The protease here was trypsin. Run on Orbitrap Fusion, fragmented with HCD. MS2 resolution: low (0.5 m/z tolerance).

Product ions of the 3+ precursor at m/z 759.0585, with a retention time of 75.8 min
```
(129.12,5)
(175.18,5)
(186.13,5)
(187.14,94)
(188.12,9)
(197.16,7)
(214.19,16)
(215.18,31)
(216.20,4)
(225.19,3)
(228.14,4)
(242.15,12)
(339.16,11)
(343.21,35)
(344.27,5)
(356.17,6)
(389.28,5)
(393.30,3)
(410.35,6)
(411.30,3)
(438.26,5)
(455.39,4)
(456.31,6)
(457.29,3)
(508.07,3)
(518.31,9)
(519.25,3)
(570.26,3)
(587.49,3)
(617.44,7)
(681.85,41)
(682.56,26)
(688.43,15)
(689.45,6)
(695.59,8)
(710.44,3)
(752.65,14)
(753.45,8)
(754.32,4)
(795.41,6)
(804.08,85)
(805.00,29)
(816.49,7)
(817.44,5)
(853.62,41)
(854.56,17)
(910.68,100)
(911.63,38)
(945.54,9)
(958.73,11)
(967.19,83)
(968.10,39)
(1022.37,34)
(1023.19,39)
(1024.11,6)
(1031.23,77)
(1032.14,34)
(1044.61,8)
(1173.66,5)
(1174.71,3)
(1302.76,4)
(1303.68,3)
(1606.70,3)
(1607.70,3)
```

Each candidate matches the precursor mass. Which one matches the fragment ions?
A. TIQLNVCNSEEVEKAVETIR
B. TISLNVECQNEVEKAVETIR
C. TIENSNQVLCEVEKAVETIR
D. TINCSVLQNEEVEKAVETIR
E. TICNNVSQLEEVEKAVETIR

A (TIQLNVCNSEEVEKAVETIR). b and y ions matched: 23 for A, 13 for B, 14 for C, 15 for D and 14 for E.

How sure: secure
Annotated peaks: y1+ = 175.18, a2+ = 187.14, b2-H2O+ = 197.16, b2+ = 215.18, b3+ = 343.21, y3+ = 389.28, b4-H2O+ = 438.26, b4+ = 456.31, b4+ isotope = 457.29, y4+ = 518.31, y4+ isotope = 519.25, b5+ = 570.26, y10++ = 587.49, y5+ = 617.44, y6+ = 688.43, y6+ isotope = 689.45, y12++ = 695.59, y13++ = 752.65, y14++ = 804.08, y7+ = 816.49, y15++ = 853.62, y16++ = 910.68, y8+ = 945.54, y17++ = 967.19, y18++ = 1031.23, y9+ = 1044.61, y10+ = 1173.66, y10+ isotope = 1174.71, y11+ = 1302.76, y11+ isotope = 1303.68, y14+ = 1606.70, y14+ isotope = 1607.70